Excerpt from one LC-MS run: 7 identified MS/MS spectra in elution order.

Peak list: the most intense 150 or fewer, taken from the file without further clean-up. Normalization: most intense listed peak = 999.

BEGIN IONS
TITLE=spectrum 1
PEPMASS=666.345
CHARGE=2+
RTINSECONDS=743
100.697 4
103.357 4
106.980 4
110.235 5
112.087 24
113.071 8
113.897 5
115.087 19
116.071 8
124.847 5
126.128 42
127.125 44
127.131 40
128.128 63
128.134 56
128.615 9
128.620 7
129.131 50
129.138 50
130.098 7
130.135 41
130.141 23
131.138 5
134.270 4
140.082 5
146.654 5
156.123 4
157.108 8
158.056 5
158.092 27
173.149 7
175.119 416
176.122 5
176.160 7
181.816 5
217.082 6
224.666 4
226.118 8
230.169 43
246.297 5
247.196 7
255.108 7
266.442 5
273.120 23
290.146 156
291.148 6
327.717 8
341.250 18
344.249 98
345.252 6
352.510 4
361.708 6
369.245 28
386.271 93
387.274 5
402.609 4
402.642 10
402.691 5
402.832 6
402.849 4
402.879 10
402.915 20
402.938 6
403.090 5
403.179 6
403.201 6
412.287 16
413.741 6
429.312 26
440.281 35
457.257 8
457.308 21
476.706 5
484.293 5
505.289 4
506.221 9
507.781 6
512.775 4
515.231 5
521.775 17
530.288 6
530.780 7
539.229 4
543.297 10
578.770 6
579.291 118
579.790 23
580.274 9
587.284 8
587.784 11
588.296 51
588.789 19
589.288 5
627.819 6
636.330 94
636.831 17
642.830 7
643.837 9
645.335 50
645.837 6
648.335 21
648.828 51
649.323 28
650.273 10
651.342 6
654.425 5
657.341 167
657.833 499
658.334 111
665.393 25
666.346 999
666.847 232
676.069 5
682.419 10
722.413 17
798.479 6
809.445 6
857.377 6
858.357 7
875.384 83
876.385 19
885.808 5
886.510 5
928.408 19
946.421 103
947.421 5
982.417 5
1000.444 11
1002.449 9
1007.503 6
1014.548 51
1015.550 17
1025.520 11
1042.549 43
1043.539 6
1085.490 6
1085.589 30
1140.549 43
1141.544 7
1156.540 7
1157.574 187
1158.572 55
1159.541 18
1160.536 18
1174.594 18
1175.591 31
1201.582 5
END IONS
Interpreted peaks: y1 (175.119), y2 (290.146), y4 (506.221), y6 (650.273), y8 (875.384), y9 (946.421), b1 (386.271), b2 (457.308), b4 (682.419), b6^2+ (413.741), b7^2+ (457.257), b8 (1042.549), b8^2+ (521.775), b9 (1157.574), b9^2+ (579.291), y1-H2O (157.108), y1-NH3 (158.092), y2-NH3 (273.120), y8-H2O (857.377), y8-NH3 (858.357), y9-H2O (928.408), b2-NH3 (440.281), b5-NH3 (722.413), b5-NH3^2+ (361.708), b6-NH3 (809.445), b8-NH3 (1025.520), b8-H2O^2+ (512.775), b9-NH3 (1140.549), a2 (429.312), a4 (654.425), a8 (1014.548), prec-H2O^2+ (657.341), prec-NH3^2+ (657.833), prec^2+ (666.346), internal SE (217.082), internal PQ (226.118), R-NH3 immonium (112.087), whole tag (230.169), tag reporter (126.128), tag reporter (127.125), tag reporter (127.131), tag reporter (128.128), tag reporter (128.134), tag reporter (129.131), tag reporter (129.138), tag reporter (130.135), tag reporter (130.141), tag reporter (131.138), y1 iso1 (176.122), y2 iso1 (291.148), b1 iso1 (387.274), b9^2+ iso1 (579.790), prec-NH3^2+ iso1 (658.334), prec^2+ iso1 (666.847), y8 iso1 (876.385), y9 iso1 (947.421), a8 iso1 (1015.550), b9-NH3 iso1 (1141.544), b9 iso1 (1158.572)
Best match: (tmt)-RAPQGSSEDR
Chance of being right: 0.99
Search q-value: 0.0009
From protein: Exosome complex component MTR3 (Exosc6, D3ZW38)
Protein's organism: Rattus norvegicus
Precursor neutral mass: 1330.675 Da

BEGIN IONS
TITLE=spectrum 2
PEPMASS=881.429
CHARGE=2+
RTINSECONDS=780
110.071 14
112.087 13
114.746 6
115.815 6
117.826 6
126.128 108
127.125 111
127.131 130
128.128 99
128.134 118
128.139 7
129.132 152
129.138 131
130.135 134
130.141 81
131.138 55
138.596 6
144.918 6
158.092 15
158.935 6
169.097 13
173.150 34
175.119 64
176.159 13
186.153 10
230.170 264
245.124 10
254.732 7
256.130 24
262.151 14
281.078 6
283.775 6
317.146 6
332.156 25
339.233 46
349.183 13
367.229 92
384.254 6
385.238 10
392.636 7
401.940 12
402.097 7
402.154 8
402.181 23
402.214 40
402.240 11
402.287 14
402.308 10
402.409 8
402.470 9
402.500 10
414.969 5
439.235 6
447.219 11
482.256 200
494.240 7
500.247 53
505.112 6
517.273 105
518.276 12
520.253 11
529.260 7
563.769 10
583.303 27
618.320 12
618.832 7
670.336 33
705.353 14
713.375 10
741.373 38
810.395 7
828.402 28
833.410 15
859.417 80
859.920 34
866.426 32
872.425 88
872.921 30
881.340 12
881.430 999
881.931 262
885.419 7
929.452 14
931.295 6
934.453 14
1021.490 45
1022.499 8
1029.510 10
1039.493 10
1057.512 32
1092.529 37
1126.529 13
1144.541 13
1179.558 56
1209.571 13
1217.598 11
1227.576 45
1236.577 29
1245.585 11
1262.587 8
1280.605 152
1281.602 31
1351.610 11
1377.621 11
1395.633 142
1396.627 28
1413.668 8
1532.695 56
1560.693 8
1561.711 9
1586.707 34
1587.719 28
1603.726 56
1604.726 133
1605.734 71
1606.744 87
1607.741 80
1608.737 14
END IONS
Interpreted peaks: y1 (175.119), y2 (262.151), y3 (349.183), y5 (517.273), y6 (618.320), y7 (705.353), y8 (833.410), y9 (934.453), y10 (1021.490), y11 (1092.529), y12 (1179.558), y13 (1280.605), y14 (1395.633), b1 (367.229), b2 (482.256), b3 (583.303), b4 (670.336), b5 (741.373), b6 (828.402), b7 (929.452), b8 (1057.512), b8^2+ (529.260), b9 (1144.541), b10 (1245.585), b12 (1413.668), y1-NH3 (158.092), y2-NH3 (245.124), y3-NH3 (332.156), y4-H2O (402.214), y5-NH3 (500.247), y13-H2O (1262.587), y14-H2O (1377.621), b6-H2O (810.395), b8-H2O (1039.493), b8-H2O^2+ (520.253), b9-H2O (1126.529), b9-H2O^2+ (563.769), b10-H2O (1227.576), a1 (339.233), a5 (713.375), a8 (1029.510), a10 (1217.598), prec-H2O^2+ (872.425), prec^2+ (881.430), internal PA (169.097), internal PAS (256.130), internal STQ (317.146), H immonium (110.071), R-NH3 immonium (112.087), whole tag (230.170), tag reporter (126.128), tag reporter (127.125), tag reporter (127.131), tag reporter (128.128), tag reporter (128.134), tag reporter (128.139), tag reporter (129.132), tag reporter (129.138), tag reporter (130.135), tag reporter (130.141), tag reporter (131.138), y5 iso1 (518.276), prec-H2O^2+ iso1 (872.921), prec^2+ iso1 (881.931), y10 iso1 (1022.499), y13 iso1 (1281.602), y14 iso1 (1396.627)
Best match: (tmt)-HDTSASTQSTPASSR
Chance of being right: 0.99
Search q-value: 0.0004
From protein: Spectrin beta chain (Sptbn1, A6JQC5)
Protein's organism: Rattus norvegicus
Precursor neutral mass: 1760.843 Da

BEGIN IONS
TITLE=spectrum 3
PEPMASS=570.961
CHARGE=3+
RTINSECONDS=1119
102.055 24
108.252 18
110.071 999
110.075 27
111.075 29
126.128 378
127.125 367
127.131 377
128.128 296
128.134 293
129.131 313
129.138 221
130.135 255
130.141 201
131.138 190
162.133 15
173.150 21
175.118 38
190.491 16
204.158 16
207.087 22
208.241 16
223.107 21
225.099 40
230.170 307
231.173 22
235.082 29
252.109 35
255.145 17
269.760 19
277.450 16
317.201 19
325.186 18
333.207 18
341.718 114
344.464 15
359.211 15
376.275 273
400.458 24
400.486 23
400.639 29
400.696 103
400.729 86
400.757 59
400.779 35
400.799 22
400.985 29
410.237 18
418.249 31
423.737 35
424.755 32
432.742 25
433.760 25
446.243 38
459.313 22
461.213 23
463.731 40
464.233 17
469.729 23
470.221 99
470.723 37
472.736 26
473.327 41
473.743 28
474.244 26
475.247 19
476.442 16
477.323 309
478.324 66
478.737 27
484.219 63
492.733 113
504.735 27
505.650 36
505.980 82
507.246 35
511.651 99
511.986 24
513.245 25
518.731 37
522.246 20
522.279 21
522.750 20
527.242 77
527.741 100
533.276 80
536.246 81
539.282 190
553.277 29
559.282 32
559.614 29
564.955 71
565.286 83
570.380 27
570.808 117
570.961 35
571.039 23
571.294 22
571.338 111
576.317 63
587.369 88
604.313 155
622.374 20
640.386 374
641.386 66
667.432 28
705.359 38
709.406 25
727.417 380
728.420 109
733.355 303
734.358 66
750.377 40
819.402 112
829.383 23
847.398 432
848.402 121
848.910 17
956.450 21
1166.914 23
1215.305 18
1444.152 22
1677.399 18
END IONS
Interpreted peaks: y1 (376.275), y2 (477.323), y3 (640.386), y4 (727.417), y5^2+ (432.742), b1 (317.201), b2 (446.243), b3 (533.276), b4 (604.313), b5 (733.355), b6 (847.398), b7^2+ (492.733), b8^2+ (536.246), y2-H2O (459.313), y3-H2O (622.374), y4-H2O (709.406), y5-H2O^2+ (423.737), b6-H2O (829.383), b7-NH3^2+ (484.219), b8-H2O^2+ (527.242), a2 (418.249), a4 (576.317), a5 (705.359), a6 (819.402), prec-H2O^3+ (564.955), prec-NH3^3+ (565.286), prec^3+ (570.961), internal HS-H2O (207.087), internal HS (225.099), internal NH (252.109), E immonium (102.055), H immonium (110.071), whole tag (230.170), tag reporter (126.128), tag reporter (127.125), tag reporter (127.131), tag reporter (128.128), tag reporter (128.134), tag reporter (129.131), tag reporter (129.138), tag reporter (130.135), tag reporter (130.141), tag reporter (131.138), H immonium iso1 (111.075), whole tag iso1 (231.173), y2 iso1 (478.324), b8-H2O^2+ iso1 (527.741), prec^3+ iso1 (571.294), y3 iso1 (641.386), y4 iso1 (728.420), b5 iso1 (734.358), b6 iso1 (848.402)
Best match: (tmt)-SESAENHSYTK(tmt)
Chance of being right: 0.99
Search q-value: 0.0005
Precursor neutral mass: 1709.861 Da

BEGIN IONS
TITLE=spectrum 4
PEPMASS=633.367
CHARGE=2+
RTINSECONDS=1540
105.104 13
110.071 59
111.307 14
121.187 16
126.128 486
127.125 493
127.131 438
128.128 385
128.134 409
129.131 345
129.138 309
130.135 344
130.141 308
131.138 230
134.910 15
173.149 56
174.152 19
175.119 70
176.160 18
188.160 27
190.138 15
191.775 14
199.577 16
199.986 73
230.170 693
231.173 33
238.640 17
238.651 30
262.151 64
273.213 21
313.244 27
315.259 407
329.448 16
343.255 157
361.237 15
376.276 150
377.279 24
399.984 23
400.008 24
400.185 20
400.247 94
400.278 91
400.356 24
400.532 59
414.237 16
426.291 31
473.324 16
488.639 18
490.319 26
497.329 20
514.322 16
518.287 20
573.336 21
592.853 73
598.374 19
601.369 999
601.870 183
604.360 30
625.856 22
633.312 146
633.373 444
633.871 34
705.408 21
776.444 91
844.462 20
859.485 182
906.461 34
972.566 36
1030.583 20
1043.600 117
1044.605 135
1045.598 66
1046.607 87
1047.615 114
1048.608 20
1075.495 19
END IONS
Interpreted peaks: y1 (376.276), y2 (490.319), y3 (604.360), y4 (705.408), y5 (776.444), b1 (343.255), y6-CH4SO (859.485), y6-NH3 (906.461), b2-CH4SO (426.291), b3-CH4SO (497.329), b4-CH4SO (598.374), a1 (315.259), prec-CH4SO^2+ (601.369), whole tag (230.170), tag reporter (126.128), tag reporter (127.125), tag reporter (127.131), tag reporter (128.128), tag reporter (128.134), tag reporter (129.131), tag reporter (129.138), tag reporter (130.135), tag reporter (130.141), tag reporter (131.138), whole tag iso1 (231.173), y1 iso1 (377.279), prec-CH4SO^2+ iso1 (601.870)
Best match: (tmt)-IM(ox)ATNNK(tmt)
Chance of being right: 0.99
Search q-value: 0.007
From protein: Thioredoxin reductase 1, cytoplasmic (Txnrd1, O89049)
Protein's organism: Rattus norvegicus
Precursor neutral mass: 1264.719 Da

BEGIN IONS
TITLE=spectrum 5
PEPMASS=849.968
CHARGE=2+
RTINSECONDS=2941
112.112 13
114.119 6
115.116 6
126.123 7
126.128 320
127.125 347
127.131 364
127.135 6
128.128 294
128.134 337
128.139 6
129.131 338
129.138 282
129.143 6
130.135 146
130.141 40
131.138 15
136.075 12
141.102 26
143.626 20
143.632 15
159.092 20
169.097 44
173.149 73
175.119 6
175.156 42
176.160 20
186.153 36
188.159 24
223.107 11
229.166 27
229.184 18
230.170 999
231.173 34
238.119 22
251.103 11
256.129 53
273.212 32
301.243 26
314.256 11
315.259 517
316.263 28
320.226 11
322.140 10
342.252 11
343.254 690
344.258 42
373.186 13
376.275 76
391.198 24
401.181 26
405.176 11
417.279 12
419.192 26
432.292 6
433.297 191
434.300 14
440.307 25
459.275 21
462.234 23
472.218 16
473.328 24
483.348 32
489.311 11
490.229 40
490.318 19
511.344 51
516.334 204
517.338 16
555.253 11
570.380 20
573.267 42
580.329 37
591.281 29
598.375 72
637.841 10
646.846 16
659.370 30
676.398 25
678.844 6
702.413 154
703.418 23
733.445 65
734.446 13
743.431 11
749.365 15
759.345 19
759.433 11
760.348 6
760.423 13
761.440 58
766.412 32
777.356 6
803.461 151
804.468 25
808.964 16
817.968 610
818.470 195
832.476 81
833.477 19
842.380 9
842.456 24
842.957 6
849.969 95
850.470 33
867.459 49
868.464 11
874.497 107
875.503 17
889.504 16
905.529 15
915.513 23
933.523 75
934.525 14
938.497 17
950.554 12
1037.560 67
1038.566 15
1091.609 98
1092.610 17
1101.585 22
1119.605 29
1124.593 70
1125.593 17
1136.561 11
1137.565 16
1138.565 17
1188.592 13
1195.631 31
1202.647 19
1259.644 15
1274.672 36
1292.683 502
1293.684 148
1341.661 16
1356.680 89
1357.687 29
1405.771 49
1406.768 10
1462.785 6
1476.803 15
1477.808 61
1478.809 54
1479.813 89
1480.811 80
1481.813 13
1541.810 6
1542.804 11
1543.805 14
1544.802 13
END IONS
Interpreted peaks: y1 (376.275), y2 (433.297), y3 (580.329), y4 (766.412), y5 (867.459), y6 (938.497), y8 (1188.592), y10 (1356.680), y10^2+ (678.844), b1 (343.254), b2 (440.307), b3 (511.344), b4 (598.375), b5 (761.440), b6 (832.476), b7 (933.523), b8 (1119.605), y3-CH4SO (516.334), y4-CH4SO (702.413), y5-CH4SO (803.461), y6-CH4SO (874.497), y7-CH4SO (1037.560), y8-CH4SO (1124.593), y9-CH4SO (1195.631), y10-CH4SO (1292.683), y10-CH4SO^2+ (646.846), b5-H2O (743.431), b7-H2O (915.513), b8-H2O (1101.585), b9-CH4SO (1202.647), a1 (315.259), a3 (483.348), a4 (570.380), a5 (733.445), a7 (905.529), a8 (1091.609), prec-CH4SO^2+ (817.968), prec^2+ (849.969), internal PAS-H2O (238.119), internal PAS (256.129), internal ASY (322.140), internal PASY (419.192), internal PASYA (490.229), internal PASYAT (591.281), Y immonium (136.075), W immonium (159.092), whole tag (230.170), tag reporter (126.123), tag reporter (126.128), tag reporter (127.125), tag reporter (127.131), tag reporter (127.135), tag reporter (128.128), tag reporter (128.134), tag reporter (128.139), tag reporter (129.131), tag reporter (129.138), tag reporter (129.143), tag reporter (130.135), tag reporter (130.141), tag reporter (131.138), whole tag iso1 (231.173), a1 iso1 (316.263), b1 iso1 (344.258), y2 iso1 (434.300), y3-CH4SO iso1 (517.338), y4-CH4SO iso1 (703.418), a5 iso1 (734.446), y5-CH4SO iso1 (804.468), prec-CH4SO^2+ iso1 (818.470), b6 iso1 (833.477), prec^2+ iso1 (850.470), y5 iso1 (868.464), y6-CH4SO iso1 (875.503), b7 iso1 (934.525), y7-CH4SO iso1 (1038.566), a8 iso1 (1092.610), y8-CH4SO iso1 (1125.593), y10-CH4SO iso1 (1293.684), y10 iso1 (1357.687)
Best match: (tmt)-LPASYATWM(ox)GK(tmt)
Chance of being right: 0.99
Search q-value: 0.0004
From protein: Xaa-Pro dipeptidase (Pepd, Q5I0D7)
Protein's organism: Rattus norvegicus
Precursor neutral mass: 1697.921 Da

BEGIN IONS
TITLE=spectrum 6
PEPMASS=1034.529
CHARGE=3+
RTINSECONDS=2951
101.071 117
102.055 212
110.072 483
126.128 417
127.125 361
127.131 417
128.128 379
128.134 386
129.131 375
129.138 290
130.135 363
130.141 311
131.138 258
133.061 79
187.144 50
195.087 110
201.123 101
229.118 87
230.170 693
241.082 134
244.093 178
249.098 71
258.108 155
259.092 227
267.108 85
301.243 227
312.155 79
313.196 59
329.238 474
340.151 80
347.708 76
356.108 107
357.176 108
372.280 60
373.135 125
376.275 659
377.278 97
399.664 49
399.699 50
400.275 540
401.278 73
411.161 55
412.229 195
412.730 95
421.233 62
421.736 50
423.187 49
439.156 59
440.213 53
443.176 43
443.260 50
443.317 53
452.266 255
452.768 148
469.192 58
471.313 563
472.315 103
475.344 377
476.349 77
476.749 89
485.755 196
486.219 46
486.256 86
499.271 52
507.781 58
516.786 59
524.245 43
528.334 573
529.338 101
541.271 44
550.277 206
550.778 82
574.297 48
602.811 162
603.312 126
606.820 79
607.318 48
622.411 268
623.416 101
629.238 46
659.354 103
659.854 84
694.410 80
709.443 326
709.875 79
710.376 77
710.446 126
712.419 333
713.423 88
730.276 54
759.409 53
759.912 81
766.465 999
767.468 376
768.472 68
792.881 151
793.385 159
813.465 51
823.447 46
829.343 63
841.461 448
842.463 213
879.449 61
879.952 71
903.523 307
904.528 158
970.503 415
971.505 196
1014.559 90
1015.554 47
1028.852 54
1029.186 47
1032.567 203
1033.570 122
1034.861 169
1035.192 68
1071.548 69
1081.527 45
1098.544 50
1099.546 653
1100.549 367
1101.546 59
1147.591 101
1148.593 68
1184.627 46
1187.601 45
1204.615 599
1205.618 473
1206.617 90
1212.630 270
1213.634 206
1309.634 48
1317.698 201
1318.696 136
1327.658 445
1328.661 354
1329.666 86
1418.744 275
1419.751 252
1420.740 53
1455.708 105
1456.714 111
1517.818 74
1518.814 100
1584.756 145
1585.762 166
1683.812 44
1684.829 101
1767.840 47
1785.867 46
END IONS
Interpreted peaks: y1 (376.275), y2 (475.344), y3 (622.411), y4 (709.443), y5 (766.465), y6 (903.523), y6^2+ (452.266), y7 (1032.567), y7^2+ (516.786), y8 (1147.591), y8^2+ (574.297), y9 (1204.615), y9^2+ (602.811), y10 (1317.698), y10^2+ (659.354), y11 (1418.744), y11^2+ (709.875), y12 (1517.818), y12^2+ (759.409), b1 (329.238), b2 (400.275), b3 (471.313), b4 (528.334), b6 (712.419), b7 (841.461), b8 (970.503), b9 (1099.546), b10 (1212.630), b11 (1327.658), b12 (1455.708), b13 (1584.756), b14 (1683.812), y6-H2O^2+ (443.260), y7-H2O (1014.559), y7-H2O^2+ (507.781), y14-NH3^2+ (879.449), b6-H2O (694.410), b7-H2O (823.447), b9-H2O (1081.527), b11-H2O (1309.634), b15-NH3 (1767.840), a1 (301.243), a2 (372.280), a3 (443.317), a7 (813.465), a9 (1071.548), a10 (1184.627), prec-NH3^3+ (1028.852), internal HG (195.087), internal VT (201.123), internal LD (229.118), internal EE-H2O (241.082), internal DQ (244.093), internal EH-H2O (249.098), internal QE (258.108), internal EE (259.092), internal EH (267.108), internal LDQ (357.176), internal DQE (373.135), internal EHGS (411.161), internal GDEH (439.156), internal PSEE (443.176), internal ELDQ (486.219), Q immonium (101.071), E immonium (102.055), H immonium (110.072), whole tag (230.170), tag reporter (126.128), tag reporter (127.125), tag reporter (127.131), tag reporter (128.128), tag reporter (128.134), tag reporter (129.131), tag reporter (129.138), tag reporter (130.135), tag reporter (130.141), tag reporter (131.138), y1 iso1 (377.278), b2 iso1 (401.278), y6^2+ iso1 (452.768), b3 iso1 (472.315), y2 iso1 (476.349), b4 iso1 (529.338), y9^2+ iso1 (603.312), y3 iso1 (623.416), y10^2+ iso1 (659.854), y11^2+ iso1 (710.376), y4 iso1 (710.446), b6 iso1 (713.423), y12^2+ iso1 (759.912), y5 iso1 (767.468), y5 iso2 (768.472), b7 iso1 (842.463), y14-NH3^2+ iso1 (879.952), y6 iso1 (904.528), b8 iso1 (971.505), y7-H2O iso1 (1015.554), prec-NH3^3+ iso1 (1029.186), y7 iso1 (1033.570), b9 iso1 (1100.549), b9 iso2 (1101.546), y8 iso1 (1148.593), y9 iso1 (1205.618), y9 iso2 (1206.617), b10 iso1 (1213.634), y10 iso1 (1318.696), b11 iso1 (1328.661), b11 iso2 (1329.666), y11 iso1 (1419.751), b12 iso1 (1456.714), y12 iso1 (1518.814), b13 iso1 (1585.762)
Best match: (tmt)-VAAGPSEEELDQEVTIGDEHGSFVK(tmt)
Chance of being right: 0.99
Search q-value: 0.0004
From protein: Microtubule-actin crosslinking factor 1 (Macf1, M9MMM9)
Protein's organism: Rattus norvegicus
Precursor neutral mass: 3100.565 Da

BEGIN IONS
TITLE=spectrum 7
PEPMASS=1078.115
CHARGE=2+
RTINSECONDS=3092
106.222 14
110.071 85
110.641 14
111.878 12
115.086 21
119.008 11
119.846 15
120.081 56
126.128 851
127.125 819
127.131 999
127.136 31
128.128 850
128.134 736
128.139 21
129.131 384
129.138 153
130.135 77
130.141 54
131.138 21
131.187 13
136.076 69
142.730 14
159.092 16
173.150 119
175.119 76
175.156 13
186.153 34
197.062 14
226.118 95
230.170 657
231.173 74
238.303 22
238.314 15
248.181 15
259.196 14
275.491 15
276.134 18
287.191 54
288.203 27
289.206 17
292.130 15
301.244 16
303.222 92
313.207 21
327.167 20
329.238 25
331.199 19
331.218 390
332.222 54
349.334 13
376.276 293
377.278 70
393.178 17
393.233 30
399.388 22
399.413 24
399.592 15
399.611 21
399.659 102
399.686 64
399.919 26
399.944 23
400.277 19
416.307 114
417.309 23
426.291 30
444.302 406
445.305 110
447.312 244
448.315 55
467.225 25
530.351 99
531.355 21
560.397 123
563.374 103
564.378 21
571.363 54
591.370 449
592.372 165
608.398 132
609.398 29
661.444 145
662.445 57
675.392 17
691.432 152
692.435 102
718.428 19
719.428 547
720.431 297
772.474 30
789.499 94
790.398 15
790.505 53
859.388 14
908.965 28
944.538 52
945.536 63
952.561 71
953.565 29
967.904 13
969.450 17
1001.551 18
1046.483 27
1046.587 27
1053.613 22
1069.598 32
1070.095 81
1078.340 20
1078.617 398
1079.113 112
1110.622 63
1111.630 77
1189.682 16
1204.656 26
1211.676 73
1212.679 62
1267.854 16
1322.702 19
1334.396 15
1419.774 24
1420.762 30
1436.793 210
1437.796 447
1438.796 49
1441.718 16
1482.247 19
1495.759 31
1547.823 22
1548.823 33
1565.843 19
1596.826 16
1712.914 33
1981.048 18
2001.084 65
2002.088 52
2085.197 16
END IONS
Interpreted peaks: y1 (376.276), y2 (447.312), y3 (560.397), y4 (661.444), y5 (789.499), y6 (952.561), y7 (1053.613), y9 (1211.676), y11 (1436.793), b1 (331.218), b2 (444.302), b3 (591.370), b4 (719.428), b6 (944.538), y5-NH3 (772.474), y10-NH3 (1322.702), y11-NH3 (1419.774), y12-NH3 (1547.823), b2-H2O (426.291), a1 (303.222), a2 (416.307), a3 (563.374), a4 (691.432), prec-NH3^2+ (1069.598), internal QP (226.118), internal FQ (276.134), internal YQ (292.130), internal PQT (327.167), internal TYQ (393.178), F immonium (120.081), Y immonium (136.076), whole tag (230.170), tag reporter (126.128), tag reporter (127.125), tag reporter (127.131), tag reporter (127.136), tag reporter (128.128), tag reporter (128.134), tag reporter (128.139), tag reporter (129.131), tag reporter (129.138), tag reporter (130.135), tag reporter (130.141), tag reporter (131.138), whole tag iso1 (231.173), b1 iso1 (332.222), y1 iso1 (377.278), a2 iso1 (417.309), b2 iso1 (445.305), y2 iso1 (448.315), a3 iso1 (564.378), b3 iso1 (592.372), y4 iso1 (662.445), a4 iso1 (692.435), b4 iso1 (720.431), y5 iso1 (790.505), y6 iso1 (953.565), y9 iso1 (1212.679), y12-NH3 iso1 (1548.823)
Best match: (tmt)-TLFQPQTGTYQTLAK(tmt)
Chance of being right: 0.99
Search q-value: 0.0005
From protein: SEC24 homolog C, COPII coat complex component (Sec24c, A0A0G2K626)
Protein's organism: Rattus norvegicus
Precursor neutral mass: 2154.215 Da

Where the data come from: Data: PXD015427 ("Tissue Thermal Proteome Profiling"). The biological source of the sample is Rattus norvegicus. Digested with trypsin. The instrument was Q Exactive, and the fragmentation method was HCD.